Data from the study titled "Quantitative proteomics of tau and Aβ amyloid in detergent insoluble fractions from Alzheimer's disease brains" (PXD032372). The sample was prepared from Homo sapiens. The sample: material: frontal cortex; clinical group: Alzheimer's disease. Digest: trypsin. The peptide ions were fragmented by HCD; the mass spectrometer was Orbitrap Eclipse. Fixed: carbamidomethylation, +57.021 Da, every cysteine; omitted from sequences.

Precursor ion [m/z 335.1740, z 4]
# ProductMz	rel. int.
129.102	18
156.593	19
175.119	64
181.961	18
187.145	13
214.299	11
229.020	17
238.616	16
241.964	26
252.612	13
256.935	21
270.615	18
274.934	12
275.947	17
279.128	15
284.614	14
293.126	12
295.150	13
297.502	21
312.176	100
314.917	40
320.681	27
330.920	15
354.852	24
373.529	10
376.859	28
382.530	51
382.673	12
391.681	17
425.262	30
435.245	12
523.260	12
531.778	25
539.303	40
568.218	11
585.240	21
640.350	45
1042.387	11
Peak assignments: 175.119 is y1, 312.176 is y2, 156.593 is y2++, 425.262 is y3, 539.303 is y4, 640.350 is y5, 320.681 is y5++, 297.502 is y7+++, 531.778 is y9++, 354.852 is y9+++, 585.240 is b5, 293.126 is b5++, 295.150 is y2-NH3, 523.260 is y9-NH3++, 568.218 is b5-NH3, 284.614 is b5-NH3++, 391.681 is b7-NH3++, 330.920 is p-NH3++++
Putative peptide: KM[Oxidation]GDHLTNLHR
Confidence: 0.99
PTMs: oxidation on M2; Molecular formula: C55H92N20O17S; Monoisotopic mass: 1336.6670 Da; Bond coverage: 8 of 10